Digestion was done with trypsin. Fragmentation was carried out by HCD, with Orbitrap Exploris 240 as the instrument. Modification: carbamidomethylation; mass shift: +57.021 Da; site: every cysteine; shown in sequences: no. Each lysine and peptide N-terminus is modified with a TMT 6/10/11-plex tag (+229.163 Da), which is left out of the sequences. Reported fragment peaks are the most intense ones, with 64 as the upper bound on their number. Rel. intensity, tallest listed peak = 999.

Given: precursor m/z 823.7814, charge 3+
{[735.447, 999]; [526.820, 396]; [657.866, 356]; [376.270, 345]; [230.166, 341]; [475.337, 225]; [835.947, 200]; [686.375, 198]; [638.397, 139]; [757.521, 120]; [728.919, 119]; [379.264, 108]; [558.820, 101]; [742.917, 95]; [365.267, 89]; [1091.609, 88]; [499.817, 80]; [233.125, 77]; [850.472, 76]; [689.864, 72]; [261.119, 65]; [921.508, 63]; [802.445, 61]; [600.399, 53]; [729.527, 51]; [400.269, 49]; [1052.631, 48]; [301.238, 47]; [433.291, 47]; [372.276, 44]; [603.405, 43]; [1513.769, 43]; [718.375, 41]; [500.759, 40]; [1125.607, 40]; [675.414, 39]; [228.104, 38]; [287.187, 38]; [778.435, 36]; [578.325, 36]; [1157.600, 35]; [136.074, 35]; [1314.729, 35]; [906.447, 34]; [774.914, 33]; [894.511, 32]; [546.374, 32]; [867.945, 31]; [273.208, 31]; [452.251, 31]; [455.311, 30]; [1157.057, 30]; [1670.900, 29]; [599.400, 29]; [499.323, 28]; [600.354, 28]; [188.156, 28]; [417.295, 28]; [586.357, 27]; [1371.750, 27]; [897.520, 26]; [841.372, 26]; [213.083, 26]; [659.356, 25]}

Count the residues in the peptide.
The peptide is 16 residues long.

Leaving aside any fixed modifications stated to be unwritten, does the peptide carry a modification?
Yes, it is modified: oxidation on M5 and deamidation on N8.

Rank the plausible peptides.
1. GLKPM(ox)DFN(deam)GLADPYVK - 0.95

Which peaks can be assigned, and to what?
136.074 Y immonium | 213.083 internal DP | 230.166 cleaved tag | 233.125 internal PY-CO | 261.119 internal PY | 287.187 b1 | 372.276 a2 | 376.270 y1 | 379.264 b3^2 | 400.269 b2 | 452.251 y6-H2O^2 | 455.311 internal KP | 475.337 y2 | 558.820 b6^2 | 638.397 y3 | 689.864 b8^2 | 718.375 b9^2 | 729.527 a3 | 735.447 y4 | 757.521 b3 | 774.914 b10^2 | 802.445 precursor-CH4SO^3 | 850.472 y5 | 867.945 b12^2 | 921.508 y6 | 1052.631 b6-CH4SO | 1091.609 y8 | 1314.729 b8-CH4SO | 1371.750 b9-CH4SO

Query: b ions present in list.
b1, b2, b3, b6, b8, b9, b10 and b12.

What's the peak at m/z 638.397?
The ion observed at m/z 638.397 is y3. It represents the last 3 residues (YVK), charge 1+.